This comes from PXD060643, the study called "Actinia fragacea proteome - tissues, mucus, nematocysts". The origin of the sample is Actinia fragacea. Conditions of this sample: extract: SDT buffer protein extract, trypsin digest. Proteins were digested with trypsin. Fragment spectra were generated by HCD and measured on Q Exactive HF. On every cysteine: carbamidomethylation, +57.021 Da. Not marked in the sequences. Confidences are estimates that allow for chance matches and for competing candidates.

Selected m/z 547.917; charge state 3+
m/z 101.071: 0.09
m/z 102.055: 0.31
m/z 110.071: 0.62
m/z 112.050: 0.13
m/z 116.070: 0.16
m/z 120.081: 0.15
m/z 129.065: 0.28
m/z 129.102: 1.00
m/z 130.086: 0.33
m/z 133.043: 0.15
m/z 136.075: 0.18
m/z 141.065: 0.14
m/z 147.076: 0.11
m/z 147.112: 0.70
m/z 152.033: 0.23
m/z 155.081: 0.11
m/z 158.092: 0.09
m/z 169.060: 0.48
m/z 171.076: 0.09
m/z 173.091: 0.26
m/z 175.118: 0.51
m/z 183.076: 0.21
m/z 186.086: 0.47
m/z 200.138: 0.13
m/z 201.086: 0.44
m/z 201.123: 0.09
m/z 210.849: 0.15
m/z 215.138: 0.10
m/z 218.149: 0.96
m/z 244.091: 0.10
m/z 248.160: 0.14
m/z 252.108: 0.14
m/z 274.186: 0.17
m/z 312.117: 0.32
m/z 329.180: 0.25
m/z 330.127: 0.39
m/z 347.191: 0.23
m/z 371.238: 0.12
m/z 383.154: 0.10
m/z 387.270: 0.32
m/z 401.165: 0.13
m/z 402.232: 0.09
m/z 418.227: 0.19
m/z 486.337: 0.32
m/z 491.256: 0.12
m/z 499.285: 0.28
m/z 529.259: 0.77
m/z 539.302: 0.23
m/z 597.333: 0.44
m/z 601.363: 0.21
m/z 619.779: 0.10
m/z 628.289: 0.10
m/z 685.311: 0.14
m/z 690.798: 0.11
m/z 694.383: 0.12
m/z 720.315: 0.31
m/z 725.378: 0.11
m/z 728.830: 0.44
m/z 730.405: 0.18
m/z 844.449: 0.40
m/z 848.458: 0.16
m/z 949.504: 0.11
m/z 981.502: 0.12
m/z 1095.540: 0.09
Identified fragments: [(175.118, "y1"), (274.186, "y2"), (387.270, "y3"), (486.337, "y4"), (601.363, "y5"), (730.405, "y6"), (844.449, "y7"), (981.502, "y8"), (491.256, "y8^2"), (1095.540, "y9"), (628.289, "y10^2"), (685.311, "y11^2"), (728.830, "y12^2"), (186.086, "b2"), (619.779, "y10-NH3^2"), (720.315, "y12-NH3^2"), (169.060, "b2-NH3"), (158.092, "a2"), (101.071, "immonium Q"), (102.055, "immonium E"), (110.071, "immonium H"), (133.043, "immonium C(cam)")]
Call: GQSNCNHNEDVIVR
ID confidence: 99%
Calculated monoisotopic mass: 1640.7325 Da | Intensity explained: 35% | Bonds covered: 12 of 13 | Protein match: Deleted in malignant brain tumors 1 protein-like (LOC116299620, A0A6P8IDD0) | Neutral mass: 1640.729 Da | Residues the ladder does not order: G1-Q2